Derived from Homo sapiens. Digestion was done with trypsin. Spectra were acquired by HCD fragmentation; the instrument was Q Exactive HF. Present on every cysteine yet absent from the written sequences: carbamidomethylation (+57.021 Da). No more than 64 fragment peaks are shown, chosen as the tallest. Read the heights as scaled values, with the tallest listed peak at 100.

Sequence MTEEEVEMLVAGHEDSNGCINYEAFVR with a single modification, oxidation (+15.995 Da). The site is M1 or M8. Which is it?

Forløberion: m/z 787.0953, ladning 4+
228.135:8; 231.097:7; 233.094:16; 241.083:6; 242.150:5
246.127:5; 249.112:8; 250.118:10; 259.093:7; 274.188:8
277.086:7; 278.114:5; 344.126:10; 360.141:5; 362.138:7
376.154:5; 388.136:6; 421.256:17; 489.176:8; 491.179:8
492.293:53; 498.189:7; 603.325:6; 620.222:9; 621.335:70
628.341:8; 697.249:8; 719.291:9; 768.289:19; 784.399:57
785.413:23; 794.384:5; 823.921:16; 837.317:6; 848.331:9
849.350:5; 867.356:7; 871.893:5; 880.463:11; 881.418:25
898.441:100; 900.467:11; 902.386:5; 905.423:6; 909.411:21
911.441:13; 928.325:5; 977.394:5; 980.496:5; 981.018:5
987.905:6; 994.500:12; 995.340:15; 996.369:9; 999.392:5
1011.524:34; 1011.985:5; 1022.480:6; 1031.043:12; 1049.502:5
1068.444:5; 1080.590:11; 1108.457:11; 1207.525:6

MTEEEVEM[Oxidation]LVAGHEDSNGCINYEAFVR, with M8 as the site. Supporting ion data: b2 at 233.094, b6 at 719.291 and b7 at 848.331. Fit: M8, not M1.

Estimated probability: 99%
Identified fragments: 228.135 -> IN internal, 231.097 -> TE internal, 233.094 -> b2, 241.083 -> EE-H2O internal, 250.118 -> NY-CO internal, 259.093 -> EE internal, 274.188 -> y2, 277.086 -> EM[Oxidation] internal, 278.114 -> NY internal, 344.126 -> b3-H2O, 360.141 -> TEE internal, 362.138 -> b3, 376.154 -> VEM[Oxidation] internal, 388.136 -> EEE internal, 421.256 -> y3, 491.179 -> b4, 492.293 -> y4, 603.325 -> y5-H2O, 620.222 -> b5, 621.335 -> y5, 719.291 -> b6, 784.399 -> y6, 848.331 -> b7, 881.418 -> y7-NH3, 898.441 -> y7, 987.905 -> b18++, 994.500 -> y8-NH3, 1011.524 -> y8, 1108.457 -> b9, 1207.525 -> b10